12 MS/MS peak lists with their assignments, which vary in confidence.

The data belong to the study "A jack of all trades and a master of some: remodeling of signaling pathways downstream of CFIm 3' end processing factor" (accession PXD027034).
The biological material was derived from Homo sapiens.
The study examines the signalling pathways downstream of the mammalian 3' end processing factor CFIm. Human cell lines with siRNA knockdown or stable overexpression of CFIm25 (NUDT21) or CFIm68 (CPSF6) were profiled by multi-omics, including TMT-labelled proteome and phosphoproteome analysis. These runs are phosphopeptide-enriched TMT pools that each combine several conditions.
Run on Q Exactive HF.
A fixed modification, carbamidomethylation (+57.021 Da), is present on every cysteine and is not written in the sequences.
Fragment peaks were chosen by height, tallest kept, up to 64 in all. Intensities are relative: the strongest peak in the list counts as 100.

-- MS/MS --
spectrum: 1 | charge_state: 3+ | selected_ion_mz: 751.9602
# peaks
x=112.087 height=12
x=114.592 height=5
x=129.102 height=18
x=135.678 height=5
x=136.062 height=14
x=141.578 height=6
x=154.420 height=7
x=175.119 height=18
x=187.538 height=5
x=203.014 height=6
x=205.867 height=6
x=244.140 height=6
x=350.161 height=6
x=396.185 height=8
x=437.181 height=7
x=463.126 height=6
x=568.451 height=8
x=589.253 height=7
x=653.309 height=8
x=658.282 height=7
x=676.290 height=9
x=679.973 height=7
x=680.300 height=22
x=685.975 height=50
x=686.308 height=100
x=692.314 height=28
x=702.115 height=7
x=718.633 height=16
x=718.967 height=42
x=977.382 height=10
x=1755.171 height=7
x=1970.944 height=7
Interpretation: unassigned

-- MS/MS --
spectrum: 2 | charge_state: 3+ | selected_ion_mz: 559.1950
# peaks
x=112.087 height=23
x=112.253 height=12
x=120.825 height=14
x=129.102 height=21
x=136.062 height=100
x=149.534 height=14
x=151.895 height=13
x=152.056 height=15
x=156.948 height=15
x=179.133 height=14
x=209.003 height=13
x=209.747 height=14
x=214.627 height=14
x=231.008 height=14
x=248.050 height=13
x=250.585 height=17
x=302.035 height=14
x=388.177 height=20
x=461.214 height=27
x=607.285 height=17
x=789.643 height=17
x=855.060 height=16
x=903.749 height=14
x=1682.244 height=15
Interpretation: none found

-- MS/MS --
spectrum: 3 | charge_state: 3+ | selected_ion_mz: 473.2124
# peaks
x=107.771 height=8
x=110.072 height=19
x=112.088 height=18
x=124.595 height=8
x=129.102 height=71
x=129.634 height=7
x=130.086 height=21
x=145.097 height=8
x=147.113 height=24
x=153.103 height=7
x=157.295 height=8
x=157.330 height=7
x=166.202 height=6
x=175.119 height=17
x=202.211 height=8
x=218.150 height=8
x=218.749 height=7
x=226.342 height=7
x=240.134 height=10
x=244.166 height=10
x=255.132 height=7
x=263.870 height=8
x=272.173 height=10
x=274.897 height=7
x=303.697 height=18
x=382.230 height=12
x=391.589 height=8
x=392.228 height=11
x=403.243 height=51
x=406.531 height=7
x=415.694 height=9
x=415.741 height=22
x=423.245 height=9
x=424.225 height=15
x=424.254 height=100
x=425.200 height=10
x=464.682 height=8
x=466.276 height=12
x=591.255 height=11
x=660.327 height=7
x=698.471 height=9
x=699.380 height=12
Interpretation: not identified

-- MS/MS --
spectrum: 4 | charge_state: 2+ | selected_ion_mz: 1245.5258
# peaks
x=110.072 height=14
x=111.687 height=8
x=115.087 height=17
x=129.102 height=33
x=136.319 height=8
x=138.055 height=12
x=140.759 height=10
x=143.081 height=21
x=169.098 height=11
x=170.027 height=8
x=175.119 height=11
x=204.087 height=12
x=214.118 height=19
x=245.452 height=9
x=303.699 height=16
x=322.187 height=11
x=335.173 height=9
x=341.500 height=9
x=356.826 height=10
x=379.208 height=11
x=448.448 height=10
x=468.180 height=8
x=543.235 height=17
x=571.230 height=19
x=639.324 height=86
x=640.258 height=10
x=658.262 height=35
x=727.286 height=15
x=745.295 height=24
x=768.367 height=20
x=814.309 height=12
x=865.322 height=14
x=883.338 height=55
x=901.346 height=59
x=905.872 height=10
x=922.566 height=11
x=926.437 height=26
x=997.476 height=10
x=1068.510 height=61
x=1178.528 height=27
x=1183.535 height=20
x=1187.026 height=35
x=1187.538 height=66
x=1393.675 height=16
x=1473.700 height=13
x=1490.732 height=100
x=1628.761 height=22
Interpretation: unknown

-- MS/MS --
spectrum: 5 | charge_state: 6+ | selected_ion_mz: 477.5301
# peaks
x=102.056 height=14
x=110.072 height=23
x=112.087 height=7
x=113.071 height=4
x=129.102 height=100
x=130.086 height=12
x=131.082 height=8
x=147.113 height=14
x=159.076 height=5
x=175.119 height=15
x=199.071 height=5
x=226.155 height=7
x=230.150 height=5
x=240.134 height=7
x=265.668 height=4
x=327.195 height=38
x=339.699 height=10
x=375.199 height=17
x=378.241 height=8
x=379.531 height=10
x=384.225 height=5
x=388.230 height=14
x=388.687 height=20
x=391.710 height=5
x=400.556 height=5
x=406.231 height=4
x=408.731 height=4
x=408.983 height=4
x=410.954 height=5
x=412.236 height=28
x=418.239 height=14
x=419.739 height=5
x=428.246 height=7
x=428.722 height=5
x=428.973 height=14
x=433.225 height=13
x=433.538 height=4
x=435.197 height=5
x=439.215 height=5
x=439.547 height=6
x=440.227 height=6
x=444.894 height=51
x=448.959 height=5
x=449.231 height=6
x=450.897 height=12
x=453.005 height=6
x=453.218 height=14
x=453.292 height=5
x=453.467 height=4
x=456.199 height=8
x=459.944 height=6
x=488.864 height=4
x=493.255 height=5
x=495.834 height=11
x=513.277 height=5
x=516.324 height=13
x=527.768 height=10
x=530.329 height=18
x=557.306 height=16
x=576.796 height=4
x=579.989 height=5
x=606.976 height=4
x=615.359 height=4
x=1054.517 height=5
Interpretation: no peptide assigned

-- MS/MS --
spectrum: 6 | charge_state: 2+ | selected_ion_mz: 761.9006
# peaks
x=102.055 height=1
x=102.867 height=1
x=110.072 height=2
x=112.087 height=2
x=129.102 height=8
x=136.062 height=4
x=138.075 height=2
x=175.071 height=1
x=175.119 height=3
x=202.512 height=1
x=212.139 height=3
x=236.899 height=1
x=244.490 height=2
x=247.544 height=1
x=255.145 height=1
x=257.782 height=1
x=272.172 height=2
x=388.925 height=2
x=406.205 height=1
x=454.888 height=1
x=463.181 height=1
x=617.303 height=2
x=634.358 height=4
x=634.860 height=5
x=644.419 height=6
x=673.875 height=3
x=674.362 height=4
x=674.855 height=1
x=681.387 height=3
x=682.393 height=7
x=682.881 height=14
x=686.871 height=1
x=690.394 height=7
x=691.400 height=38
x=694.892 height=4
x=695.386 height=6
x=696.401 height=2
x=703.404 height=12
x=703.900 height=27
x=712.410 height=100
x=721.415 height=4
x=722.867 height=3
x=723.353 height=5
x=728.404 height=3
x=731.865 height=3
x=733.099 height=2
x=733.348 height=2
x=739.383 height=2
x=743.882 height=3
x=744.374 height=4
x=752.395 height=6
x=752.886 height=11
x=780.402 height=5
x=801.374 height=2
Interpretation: no reliable match

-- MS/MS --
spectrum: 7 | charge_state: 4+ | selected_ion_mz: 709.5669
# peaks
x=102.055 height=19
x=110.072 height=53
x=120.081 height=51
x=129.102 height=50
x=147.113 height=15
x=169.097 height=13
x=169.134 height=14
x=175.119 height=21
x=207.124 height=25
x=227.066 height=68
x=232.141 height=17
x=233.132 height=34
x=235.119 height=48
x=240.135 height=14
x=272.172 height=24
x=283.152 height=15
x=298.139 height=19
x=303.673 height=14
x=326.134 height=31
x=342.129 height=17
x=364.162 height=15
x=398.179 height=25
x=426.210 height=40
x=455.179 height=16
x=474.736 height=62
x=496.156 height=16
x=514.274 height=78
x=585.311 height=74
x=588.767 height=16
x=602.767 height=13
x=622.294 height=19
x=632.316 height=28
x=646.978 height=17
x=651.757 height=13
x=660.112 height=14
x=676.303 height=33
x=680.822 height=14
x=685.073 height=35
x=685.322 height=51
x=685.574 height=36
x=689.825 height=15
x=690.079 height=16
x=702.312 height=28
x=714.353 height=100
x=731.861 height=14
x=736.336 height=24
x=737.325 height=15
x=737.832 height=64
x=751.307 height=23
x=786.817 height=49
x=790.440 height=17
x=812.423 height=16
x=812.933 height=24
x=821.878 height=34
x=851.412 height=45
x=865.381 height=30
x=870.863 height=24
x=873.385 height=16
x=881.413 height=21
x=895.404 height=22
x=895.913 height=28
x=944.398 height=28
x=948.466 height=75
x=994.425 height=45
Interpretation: RGS(+79.97)DGPTYGHGHAGAAPAFPHEAPGGGAR [fairly high]
Formula: C118H172N41O40P; Cleavages seen: 11 of 28; Organism: Homo sapiens; Order taken from the database: R1-D4, G5-H12, G14-A16, P17-A18, P24-A28
Peak labels:
- 714.353: y8
- 514.274: y6
- 948.466: y10
- 585.311: y7
- 737.832: b16-H3PO4++
- 474.736: y10++
- 110.072: immonium H
- 120.081: immonium F
- 685.322: prec-H3PO4++++ isotope
- 786.817: b16++
- 235.119: internal PH
- 851.412: y9
- 426.210: y9++
- 685.574: prec-H3PO4++++ 2nd isotope
- 685.073: prec-H3PO4++++
- 821.878: b18-H3PO4++
- 895.913: b19-H3PO4++ isotope
- 632.316: y13++
- 944.398: b19++
- 702.312: b15-H3PO4++
- 398.179: b4-H3PO4
- 207.124: internal PH-CO
- 870.863: b18++
- 895.404: b19-H3PO4++
- 175.119: y1
- 298.139: internal EAP
- 102.055: immonium E
- 496.156: b4
- 873.385: b9-H3PO4
- 283.152: b3-H3PO4
- 364.162: internal PHE
- 240.135: internal AAP
- 731.861: y16++
- 169.097: internal AP
- 602.767: b12-H3PO4++
- 651.757: b12++

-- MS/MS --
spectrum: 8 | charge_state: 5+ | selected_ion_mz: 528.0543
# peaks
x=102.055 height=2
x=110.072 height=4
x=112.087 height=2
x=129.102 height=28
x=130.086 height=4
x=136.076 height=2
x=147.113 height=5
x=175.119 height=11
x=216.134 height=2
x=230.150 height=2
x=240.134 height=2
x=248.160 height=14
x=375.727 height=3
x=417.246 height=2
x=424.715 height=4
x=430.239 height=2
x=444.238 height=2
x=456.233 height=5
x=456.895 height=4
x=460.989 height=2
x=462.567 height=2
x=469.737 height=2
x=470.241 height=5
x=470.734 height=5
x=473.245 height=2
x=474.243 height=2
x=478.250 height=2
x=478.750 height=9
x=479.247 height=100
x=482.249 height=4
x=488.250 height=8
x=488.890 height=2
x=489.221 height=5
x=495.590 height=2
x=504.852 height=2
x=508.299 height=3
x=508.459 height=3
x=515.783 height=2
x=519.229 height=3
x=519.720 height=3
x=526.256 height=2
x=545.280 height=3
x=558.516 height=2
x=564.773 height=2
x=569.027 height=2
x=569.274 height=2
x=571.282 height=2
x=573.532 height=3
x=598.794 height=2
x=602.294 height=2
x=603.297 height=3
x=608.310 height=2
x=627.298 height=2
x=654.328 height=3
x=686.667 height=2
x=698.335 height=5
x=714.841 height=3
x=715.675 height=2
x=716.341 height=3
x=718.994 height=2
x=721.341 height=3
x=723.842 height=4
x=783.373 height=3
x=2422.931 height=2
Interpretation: none found

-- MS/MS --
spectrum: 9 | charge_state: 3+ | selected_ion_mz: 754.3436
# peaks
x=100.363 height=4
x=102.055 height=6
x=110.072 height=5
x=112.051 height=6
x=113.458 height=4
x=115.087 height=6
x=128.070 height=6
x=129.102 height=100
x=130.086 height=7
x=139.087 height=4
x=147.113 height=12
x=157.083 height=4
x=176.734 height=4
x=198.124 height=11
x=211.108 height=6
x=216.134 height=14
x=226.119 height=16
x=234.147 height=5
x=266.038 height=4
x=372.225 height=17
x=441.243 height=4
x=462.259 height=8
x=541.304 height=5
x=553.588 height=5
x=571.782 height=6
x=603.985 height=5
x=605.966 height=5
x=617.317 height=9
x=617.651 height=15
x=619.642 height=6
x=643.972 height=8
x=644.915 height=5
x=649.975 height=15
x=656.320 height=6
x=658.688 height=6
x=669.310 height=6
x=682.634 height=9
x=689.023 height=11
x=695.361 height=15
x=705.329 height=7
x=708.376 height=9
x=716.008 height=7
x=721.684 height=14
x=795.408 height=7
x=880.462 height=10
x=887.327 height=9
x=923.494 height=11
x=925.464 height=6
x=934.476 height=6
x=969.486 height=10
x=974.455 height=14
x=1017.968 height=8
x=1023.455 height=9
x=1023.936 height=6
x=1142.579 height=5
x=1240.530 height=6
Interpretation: no peptide assigned

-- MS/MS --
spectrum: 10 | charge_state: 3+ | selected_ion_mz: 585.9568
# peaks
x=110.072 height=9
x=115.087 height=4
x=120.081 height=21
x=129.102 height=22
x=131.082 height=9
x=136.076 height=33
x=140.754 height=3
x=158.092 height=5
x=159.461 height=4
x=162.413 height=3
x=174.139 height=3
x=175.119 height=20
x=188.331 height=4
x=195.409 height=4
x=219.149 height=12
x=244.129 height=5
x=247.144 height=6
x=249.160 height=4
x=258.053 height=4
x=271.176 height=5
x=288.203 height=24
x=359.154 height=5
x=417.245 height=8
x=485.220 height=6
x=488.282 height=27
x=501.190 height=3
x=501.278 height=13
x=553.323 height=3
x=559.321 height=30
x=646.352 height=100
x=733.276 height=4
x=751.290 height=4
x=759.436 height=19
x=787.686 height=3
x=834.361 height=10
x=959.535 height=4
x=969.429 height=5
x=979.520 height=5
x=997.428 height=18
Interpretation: no confident match

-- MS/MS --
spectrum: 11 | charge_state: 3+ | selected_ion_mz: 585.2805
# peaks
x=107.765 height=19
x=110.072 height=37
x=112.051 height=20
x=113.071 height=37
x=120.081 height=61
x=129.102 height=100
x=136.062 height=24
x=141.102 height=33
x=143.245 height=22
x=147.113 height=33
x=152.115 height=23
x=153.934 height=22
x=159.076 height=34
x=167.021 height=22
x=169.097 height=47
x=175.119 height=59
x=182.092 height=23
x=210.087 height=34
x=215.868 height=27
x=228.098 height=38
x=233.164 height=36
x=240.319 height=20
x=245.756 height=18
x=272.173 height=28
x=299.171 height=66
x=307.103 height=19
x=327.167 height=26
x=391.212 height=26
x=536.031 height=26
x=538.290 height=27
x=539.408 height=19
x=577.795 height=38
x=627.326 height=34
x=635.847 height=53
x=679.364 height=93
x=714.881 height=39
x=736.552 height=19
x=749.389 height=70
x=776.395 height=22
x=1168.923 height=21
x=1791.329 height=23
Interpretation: none found

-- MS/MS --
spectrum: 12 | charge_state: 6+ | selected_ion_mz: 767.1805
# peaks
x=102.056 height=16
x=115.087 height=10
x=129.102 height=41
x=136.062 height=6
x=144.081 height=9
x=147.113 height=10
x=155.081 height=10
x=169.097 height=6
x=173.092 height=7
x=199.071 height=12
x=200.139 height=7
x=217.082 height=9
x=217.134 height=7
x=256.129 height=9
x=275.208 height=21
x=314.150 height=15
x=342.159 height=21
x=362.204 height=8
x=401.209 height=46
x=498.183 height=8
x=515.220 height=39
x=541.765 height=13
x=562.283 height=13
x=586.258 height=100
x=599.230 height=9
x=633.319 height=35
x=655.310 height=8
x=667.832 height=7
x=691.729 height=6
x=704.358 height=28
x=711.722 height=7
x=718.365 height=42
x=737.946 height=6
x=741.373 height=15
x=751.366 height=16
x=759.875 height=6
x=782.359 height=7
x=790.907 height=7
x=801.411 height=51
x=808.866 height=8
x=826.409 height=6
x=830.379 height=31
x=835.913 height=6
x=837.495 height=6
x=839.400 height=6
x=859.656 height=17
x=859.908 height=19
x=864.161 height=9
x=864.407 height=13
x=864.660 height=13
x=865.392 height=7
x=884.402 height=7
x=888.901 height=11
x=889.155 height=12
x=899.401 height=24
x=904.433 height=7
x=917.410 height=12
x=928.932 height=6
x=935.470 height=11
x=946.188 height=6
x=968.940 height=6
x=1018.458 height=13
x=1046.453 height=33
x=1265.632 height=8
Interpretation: no reliable match